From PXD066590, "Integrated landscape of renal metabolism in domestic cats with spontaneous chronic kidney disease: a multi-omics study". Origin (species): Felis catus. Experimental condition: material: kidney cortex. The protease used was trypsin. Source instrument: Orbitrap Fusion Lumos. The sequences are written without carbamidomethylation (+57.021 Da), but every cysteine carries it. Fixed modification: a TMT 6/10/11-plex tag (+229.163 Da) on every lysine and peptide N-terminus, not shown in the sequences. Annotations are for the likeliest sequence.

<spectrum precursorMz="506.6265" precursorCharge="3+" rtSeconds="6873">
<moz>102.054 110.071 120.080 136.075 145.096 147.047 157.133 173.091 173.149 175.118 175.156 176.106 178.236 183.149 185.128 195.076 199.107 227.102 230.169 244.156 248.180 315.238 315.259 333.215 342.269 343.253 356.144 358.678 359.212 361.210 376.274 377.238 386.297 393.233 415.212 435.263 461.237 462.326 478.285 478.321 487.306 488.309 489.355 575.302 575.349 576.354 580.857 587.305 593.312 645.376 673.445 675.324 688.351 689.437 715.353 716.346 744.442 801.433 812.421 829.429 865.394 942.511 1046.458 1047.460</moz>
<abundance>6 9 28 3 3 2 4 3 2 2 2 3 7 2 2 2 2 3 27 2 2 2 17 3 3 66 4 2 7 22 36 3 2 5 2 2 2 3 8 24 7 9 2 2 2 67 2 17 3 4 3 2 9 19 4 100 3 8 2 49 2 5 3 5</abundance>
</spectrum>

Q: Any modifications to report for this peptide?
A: The answer is no.

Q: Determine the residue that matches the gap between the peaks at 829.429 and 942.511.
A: Gap: 113.082 | Match: leucine or isoleucine (L/I) | Residue mass: 113.084

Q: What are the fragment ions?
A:
376.274,y1
576.354,y3
689.437,y4
361.210,b1
587.305,b3
716.346,b4
829.429,b5
942.511,b6
487.306,y2-H2O
244.156,y2-H2O++
333.215,a1
688.351,a4
801.433,a5
157.133,internal-LA-CO
185.128,internal-LA
199.107,internal-PE-CO
227.102,internal-PE
356.144,internal-PEE
102.054,immonium E
230.169,tag ion

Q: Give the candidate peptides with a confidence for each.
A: MPEEILAEK
Confidence in the match: 0.99